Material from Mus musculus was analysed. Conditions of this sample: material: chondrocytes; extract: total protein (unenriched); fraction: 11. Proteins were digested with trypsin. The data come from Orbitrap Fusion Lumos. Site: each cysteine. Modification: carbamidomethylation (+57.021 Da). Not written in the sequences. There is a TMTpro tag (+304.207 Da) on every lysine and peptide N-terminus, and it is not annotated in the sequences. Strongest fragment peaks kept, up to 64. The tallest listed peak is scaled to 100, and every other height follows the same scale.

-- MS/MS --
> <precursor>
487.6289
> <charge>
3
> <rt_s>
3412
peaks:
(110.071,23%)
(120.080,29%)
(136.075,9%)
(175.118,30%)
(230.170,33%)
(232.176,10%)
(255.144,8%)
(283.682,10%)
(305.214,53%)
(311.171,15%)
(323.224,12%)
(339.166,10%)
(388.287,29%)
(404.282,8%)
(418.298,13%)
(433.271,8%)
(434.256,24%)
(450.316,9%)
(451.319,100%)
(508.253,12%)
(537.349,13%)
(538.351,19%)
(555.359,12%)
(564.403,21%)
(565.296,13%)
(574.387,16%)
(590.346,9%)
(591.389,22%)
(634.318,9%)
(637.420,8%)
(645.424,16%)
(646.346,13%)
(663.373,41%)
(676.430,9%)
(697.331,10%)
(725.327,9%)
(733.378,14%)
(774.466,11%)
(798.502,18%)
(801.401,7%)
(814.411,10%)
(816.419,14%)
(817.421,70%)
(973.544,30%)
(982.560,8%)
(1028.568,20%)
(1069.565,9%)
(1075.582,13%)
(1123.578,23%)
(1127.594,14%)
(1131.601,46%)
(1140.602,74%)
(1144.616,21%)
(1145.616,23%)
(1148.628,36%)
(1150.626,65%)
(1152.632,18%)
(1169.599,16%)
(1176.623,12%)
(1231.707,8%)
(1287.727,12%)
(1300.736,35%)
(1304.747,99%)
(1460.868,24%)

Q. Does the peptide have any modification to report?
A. None.

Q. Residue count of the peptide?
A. 7 residues long.

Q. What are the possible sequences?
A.
1. SRDSFLK (fairly confident, 85%)
2. other (doubtful, 15%)

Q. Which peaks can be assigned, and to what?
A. 120.080 is immonium F, 305.214 is cleaved tag, 451.319 is y1, 564.403 is y2, 646.346 is b3-NH3, 663.373 is b3, 733.378 is b4-NH3, 798.502 is y4, 1460.868 is precursor

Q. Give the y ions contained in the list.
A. y1, y2 and y4.